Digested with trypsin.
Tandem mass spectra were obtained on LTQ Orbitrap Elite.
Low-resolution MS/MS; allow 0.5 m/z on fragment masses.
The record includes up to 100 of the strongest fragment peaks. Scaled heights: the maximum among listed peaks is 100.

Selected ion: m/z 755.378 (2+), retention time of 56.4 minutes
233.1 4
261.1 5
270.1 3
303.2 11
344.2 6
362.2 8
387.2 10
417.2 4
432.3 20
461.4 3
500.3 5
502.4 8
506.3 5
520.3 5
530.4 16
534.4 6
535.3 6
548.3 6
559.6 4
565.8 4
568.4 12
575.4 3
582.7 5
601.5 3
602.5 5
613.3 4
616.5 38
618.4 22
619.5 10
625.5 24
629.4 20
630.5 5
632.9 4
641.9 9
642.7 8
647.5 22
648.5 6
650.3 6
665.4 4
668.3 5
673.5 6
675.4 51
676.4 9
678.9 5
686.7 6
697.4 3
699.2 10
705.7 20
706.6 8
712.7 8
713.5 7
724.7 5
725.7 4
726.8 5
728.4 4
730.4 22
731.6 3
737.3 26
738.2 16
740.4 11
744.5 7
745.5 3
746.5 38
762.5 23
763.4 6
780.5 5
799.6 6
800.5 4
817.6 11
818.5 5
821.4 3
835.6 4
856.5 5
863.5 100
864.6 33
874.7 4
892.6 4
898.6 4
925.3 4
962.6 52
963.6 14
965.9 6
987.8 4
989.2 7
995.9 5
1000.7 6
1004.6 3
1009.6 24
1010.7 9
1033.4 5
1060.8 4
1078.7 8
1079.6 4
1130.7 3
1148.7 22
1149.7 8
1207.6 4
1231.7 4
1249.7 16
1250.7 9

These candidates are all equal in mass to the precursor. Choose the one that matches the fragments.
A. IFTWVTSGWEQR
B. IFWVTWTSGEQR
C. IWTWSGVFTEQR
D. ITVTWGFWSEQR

Which one? A, IFTWVTSGWEQR. For the b and y ions, the match counts are 19 for A, 10 for B, 6 for C and 9 for D.

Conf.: almost certain
Fragment matches: y2 at 303.2; b3-H2O at 344.2; y3 at 432.3; a4 at 520.3; b4-H2O at 530.4; y10-H2O^2 at 616.5; y4 at 618.4; y10^2 at 625.5; b5-H2O at 629.4; b5-H2O+i at 630.5; b5 at 647.5; b5+i at 648.5; y5 at 675.4; y5+i at 676.4; y11^2 at 699.2; b6-H2O at 730.4; b6-H2O+i at 731.6; y6-H2O at 744.5; y6-H2O+i at 745.5; p-H2O^2 at 746.5; y6 at 762.5; y6+i at 763.4; b7-H2O at 817.6; b7-H2O+i at 818.5; b7 at 835.6; y7 at 863.5; y7+i at 864.6; b8 at 892.6; y8 at 962.6; y8+i at 963.6; b9 at 1078.7; b9+i at 1079.6; y9-H2O at 1130.7; y9 at 1148.7; y9+i at 1149.7; b10 at 1207.6; y10-H2O at 1231.7; y10 at 1249.7; y10+i at 1250.7